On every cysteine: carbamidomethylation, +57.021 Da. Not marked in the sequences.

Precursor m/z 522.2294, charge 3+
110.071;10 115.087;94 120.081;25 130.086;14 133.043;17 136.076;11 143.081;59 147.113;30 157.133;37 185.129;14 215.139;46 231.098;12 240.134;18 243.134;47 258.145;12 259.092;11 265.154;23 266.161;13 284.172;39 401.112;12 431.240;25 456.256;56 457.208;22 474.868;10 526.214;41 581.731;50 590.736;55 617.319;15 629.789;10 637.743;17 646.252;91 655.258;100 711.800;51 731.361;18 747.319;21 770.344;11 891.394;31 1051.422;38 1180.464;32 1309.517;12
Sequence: AAIEECCNWFHK [secure, 99%]
Modifications: only the fixed ones | Monoisotopic mass: 1563.6599 Da | Backbone bonds with an ion: 11 of 11 | Protein: Glycogen debranching enzyme (AGL, P35573) | Residues: 365-376 | Organism: Homo sapiens | Measured neutral mass: 1563.666 Da
Peak labels: 147.113 -> y1; 284.172 -> y2; 431.240 -> y3; 617.319 -> y4; 731.361 -> y5; 891.394 -> y6; 1051.422 -> y7; 526.214 -> y7²⁺; 1180.464 -> y8; 590.736 -> y8²⁺; 1309.517 -> y9; 655.258 -> y9²⁺; 711.800 -> y10²⁺; 474.868 -> y10³⁺; 747.319 -> y11²⁺; 143.081 -> b2; 130.086 -> y1-NH3; 266.161 -> y2-H2O; 581.731 -> y8-H2O²⁺; 646.252 -> y9-H2O²⁺; 115.087 -> a2; 157.133 -> AI-CO internal; 185.129 -> AI internal; 215.139 -> IE-CO internal; 231.098 -> EE-CO internal; 243.134 -> IE internal; 259.092 -> EE internal; 110.071 -> H immonium; 120.081 -> F immonium; 133.043 -> C(cam) immonium

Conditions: Source species: Homo sapiens. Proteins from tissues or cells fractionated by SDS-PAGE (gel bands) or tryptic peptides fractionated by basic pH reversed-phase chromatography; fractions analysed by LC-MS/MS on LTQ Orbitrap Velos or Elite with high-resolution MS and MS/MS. Sample conditions: clinical group: histologically normal; time: adult; material: heart; extract: basic reversed-phase peptide fractionation; method: basic reversed-phase fractionation, LTQ Orbitrap Velos; fraction: 03. Frag. method: HCD.